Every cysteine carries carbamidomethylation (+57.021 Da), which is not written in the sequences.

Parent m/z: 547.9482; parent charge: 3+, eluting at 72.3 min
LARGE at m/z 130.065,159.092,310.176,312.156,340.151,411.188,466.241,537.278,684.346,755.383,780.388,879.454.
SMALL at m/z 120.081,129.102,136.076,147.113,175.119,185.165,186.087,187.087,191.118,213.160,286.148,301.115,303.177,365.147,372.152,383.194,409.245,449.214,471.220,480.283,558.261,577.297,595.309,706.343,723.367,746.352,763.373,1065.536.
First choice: VLNSYWVGQDAVYK (99%)
Calculated mass: 1640.8199 Da; Mass error: +1.8 ppm; Matched intensity: 42%; Cleavages seen: 10 of 13; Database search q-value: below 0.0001; Protein: Ribosomal protein L15 (RPL15, A0A125YX57); Species: Toxoplasma gondii; Neutral mass: 1640.823 Da
Peak annotations:
780.388 → y7
159.092 → imm(W)
310.176 → y2
879.454 → y8
136.076 → imm(Y)
185.165 → a2
763.373 → b6
595.309 → y5
480.283 → y4
577.297 → b5
365.147 → internal NSY
213.160 → b2
372.152 → internal GQDA
706.343 → y6-NH3
723.367 → y6
147.113 → y1
129.102 → y1-H2O
746.352 → b6-NH3
1065.536 → y9
301.115 → internal GQD
409.245 → y3

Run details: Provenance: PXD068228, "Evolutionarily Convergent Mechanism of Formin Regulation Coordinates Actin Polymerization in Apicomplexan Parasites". Sample organism: Toxoplasma gondii ME49. Sample details: strain: ME49; extract: in-gel tryptic digest. Protease: trypsin. The spectra were recorded on Orbitrap Eclipse.